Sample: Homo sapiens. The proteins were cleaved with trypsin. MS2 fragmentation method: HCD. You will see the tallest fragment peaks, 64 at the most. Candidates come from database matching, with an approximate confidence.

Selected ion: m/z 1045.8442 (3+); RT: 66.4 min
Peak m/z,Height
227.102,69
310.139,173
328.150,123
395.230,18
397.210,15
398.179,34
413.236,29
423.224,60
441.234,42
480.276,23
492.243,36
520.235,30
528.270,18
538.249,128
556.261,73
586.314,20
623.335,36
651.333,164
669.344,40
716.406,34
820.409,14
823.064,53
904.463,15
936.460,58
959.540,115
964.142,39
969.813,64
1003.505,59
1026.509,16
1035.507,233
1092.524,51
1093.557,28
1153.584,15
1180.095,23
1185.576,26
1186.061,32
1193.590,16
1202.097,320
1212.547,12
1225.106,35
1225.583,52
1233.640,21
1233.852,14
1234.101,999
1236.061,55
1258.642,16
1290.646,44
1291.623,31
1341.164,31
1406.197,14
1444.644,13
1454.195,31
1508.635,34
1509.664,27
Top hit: DLPETIPWNPTPSM[Oxidation]GGPGTPDSRPPFLSR
Reliability: moderate
Runners-up: DLPETIPWNPTPSMGGP[Oxidation]GTPDSRPPFLSR - very weak
These differ only in where the modification sits.
Protein match: Serine/threonine-protein kinase N1 (PKN1, Q16512); Protein's organism: Homo sapiens; Neutral mass: 3134.511 Da
Assignments, assuming the first: 716.406 -> y_6, 959.540 -> y_8 +SR, 480.276 -> y_8++, 586.314 -> y_10++ +PD, 936.460 -> y_18++, 1035.507 -> y_20++ +PT, 1092.524 -> y_21++ +N, 1185.576 -> y_22++ +W, 1234.101 -> y_23++ +P, 1290.646 -> y_24++ +I, 1341.164 -> y_25++ +T, 1454.195 -> y_27++ +PE, 969.813 -> y_27+++, 556.261 -> b_5, 669.344 -> b_6 +I, 904.463 -> y_18-CH4SO++, 1003.505 -> y_20-CH4SO++, 1026.509 -> y_20-H2O++, 1202.097 -> y_23-CH4SO++, 1225.106 -> y_23-H2O++, 1225.583 -> y_23-NH3++, 1258.642 -> y_24-CH4SO++, 538.249 -> b_5-H2O, 651.333 -> b_6-H2O, 528.270 -> a_5, 227.102 -> internal PE, 310.139 -> internal PET-H2O, 328.150 -> internal PET, 441.234 -> internal LPET